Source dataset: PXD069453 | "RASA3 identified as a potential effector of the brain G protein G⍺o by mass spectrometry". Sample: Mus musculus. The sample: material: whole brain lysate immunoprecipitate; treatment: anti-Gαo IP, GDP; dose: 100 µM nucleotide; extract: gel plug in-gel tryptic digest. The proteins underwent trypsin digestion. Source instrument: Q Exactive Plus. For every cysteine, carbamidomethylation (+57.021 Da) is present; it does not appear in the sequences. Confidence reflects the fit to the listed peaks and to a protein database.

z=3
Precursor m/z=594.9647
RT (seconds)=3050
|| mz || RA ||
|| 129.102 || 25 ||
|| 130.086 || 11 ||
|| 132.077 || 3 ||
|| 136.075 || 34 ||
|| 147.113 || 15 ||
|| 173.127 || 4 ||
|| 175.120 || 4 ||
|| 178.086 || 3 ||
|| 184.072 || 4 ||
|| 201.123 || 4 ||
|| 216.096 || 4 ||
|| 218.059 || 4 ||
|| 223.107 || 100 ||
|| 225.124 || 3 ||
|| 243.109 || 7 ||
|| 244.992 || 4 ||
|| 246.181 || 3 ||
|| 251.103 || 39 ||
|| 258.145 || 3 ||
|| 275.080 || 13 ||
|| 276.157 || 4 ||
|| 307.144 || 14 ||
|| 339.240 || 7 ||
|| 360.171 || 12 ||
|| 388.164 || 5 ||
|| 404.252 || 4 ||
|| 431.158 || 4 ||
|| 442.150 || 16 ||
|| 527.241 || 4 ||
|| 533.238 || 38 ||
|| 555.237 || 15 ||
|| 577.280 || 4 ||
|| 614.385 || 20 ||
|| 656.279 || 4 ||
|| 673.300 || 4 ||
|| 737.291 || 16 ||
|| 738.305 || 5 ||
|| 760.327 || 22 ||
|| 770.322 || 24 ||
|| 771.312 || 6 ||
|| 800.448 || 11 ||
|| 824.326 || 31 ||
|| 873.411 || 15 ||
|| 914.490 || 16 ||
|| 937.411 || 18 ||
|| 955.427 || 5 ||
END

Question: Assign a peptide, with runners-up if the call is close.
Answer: HGSCITNVNGEPLKEK
Confidence in the match: secure

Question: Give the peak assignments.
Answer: 147.113 = y1, 276.157 = y2, 404.252 = y3, 614.385 = y5, 800.448 = y7, 914.490 = y8, 442.150 = b4, 555.237 = b5, 656.279 = b6, 770.322 = b7, 129.102 = y1-H2O, 130.086 = y1-NH3, 258.145 = y2-H2O, 527.241 = a5, 339.240 = internal PLK

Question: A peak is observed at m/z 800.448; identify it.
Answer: Assignment for m/z 800.448: y7, i.e. the last 7 residues (GEPLKEK), charge 1+.

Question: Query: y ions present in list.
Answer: y1, y2, y3, y5, y7 and y8.

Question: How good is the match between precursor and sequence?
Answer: Taking 594.9650 as the calculated m/z, the error equals -0.4 ppm.